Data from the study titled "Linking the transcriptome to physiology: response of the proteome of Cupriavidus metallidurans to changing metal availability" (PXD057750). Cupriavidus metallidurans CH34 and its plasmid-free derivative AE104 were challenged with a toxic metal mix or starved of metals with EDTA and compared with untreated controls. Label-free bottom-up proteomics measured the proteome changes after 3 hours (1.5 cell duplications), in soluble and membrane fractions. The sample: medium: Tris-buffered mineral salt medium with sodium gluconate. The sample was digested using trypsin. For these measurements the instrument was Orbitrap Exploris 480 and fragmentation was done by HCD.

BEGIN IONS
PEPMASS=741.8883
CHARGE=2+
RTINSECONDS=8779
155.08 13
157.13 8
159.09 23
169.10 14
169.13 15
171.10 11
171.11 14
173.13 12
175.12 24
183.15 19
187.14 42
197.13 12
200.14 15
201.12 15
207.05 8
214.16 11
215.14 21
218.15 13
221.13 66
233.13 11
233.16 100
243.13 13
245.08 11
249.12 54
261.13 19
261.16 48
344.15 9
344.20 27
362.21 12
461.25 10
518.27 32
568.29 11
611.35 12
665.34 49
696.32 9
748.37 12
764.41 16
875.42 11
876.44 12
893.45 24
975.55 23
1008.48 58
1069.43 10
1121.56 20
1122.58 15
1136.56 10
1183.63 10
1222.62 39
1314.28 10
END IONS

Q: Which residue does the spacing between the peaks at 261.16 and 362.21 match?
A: The peaks are 101.05 apart, matching threonine (T) with residue mass 101.05.

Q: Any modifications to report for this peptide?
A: No.

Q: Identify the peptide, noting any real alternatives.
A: LFTIDEVFGGWAK
Probability correct: 99%

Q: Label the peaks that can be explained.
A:
233.16 → a2
221.13 → int(FT-CO)
1008.48 → y9
249.12 → int(FT)
665.34 → y6
261.16 → b2
187.14 → int(TI-CO)
1222.62 → y11
518.27 → y5
344.20 → b3-H2O
893.45 → y8
159.09 → immonium W
215.14 → int(TI)
1121.56 → y10
764.41 → y7
200.14 → y2-H2O
201.12 → y2-NH3
218.15 → y2
197.13 → int(TI-H2O)
362.21 → b3
461.25 → y4
344.15 → int(DEV)

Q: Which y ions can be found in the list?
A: y2, y4, y5, y6, y7, y8, y9, y10 and y11.

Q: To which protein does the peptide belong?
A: Sulfate transporter subunit periplasmic-binding component of ABC superfamily (cysP, Q1LNM4), residues 302 to 314.

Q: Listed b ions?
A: b2 and b3.

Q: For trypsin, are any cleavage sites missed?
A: There are none.